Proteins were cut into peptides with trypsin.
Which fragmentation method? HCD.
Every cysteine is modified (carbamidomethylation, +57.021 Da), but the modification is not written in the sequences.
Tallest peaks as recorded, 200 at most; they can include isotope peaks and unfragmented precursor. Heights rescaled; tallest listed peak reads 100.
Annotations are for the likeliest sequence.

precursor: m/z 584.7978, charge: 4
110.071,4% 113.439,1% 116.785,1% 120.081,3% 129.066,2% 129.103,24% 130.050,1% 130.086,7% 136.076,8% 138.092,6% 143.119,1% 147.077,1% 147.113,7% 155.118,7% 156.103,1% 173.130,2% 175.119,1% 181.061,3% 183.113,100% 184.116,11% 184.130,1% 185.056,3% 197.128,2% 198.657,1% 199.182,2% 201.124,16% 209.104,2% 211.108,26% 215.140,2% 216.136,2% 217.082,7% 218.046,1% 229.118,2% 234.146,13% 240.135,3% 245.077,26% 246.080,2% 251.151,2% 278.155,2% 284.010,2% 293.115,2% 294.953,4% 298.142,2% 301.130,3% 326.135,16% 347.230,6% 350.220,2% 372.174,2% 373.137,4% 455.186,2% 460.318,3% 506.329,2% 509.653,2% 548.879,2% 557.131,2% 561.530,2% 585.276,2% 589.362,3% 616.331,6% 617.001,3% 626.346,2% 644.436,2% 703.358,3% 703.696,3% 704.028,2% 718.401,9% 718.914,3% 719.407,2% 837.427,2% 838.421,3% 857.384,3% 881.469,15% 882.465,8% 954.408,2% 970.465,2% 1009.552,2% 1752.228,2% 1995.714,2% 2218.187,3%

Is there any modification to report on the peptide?
None.

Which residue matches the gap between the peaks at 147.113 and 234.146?
Delta = 87.033; match: serine (S) (residue mass 87.032).

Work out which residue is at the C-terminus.
Lysine, i.e. K.

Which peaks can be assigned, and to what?
110.07,H immonium
129.10,y(1)-H2O
130.09,y(1)-NH3
136.08,Y immonium
147.11,y(1)
201.12,a(2)
211.11,b(2)-H2O
216.14,y(2)-H2O
229.12,b(2)
234.15,y(2)
326.14,b(3)-H2O
347.23,y(3)
373.14,int DEQ
455.19,b(4)-H2O
460.32,y(4)
589.36,y(5)
626.35,y(10)(2+)
703.36,y(17)(3+)
703.70,y(17)(3+) M+1
704.03,y(17)(3+) M+2
718.40,y(6)
719.41,y(6) M+1
881.47,y(7)
882.47,y(7) M+1
954.41,b(8)-H2O
1009.55,y(8)

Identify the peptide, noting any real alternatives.
EVDEQYHALLEKYEELLSK
Match probability: 99%